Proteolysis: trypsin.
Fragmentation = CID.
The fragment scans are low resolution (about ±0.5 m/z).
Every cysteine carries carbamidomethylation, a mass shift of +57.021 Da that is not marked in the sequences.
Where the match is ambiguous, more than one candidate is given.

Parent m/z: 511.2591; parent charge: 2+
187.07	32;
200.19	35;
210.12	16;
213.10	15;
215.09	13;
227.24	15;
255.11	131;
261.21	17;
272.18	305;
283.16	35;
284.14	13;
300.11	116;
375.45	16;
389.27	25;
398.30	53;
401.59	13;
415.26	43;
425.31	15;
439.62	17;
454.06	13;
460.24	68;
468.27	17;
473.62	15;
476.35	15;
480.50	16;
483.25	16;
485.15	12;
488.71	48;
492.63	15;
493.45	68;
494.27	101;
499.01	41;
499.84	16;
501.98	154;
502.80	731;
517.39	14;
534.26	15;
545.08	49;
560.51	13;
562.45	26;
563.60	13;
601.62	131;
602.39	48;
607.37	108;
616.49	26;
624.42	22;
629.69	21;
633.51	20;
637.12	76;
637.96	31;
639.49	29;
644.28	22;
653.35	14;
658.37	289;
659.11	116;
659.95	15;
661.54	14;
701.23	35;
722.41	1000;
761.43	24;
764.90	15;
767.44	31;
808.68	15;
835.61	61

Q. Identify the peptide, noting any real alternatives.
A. WIDFAQNK
ID confidence: firm

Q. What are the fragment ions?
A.
272.18 a2+
283.16 b2-NH3+
300.11 b2+
389.27 y3+
415.26 b3+
460.24 y4+
501.98 p-H2O++
562.45 b4+
563.60 b4+ M+1
607.37 y5+
722.41 y6+
761.43 b6+
835.61 y7+

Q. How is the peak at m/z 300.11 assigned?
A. What appears at m/z 300.11 is b2+, namely the first 2 residues (WI), charge 1+.

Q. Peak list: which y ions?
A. y3, y4, y5, y6 and y7.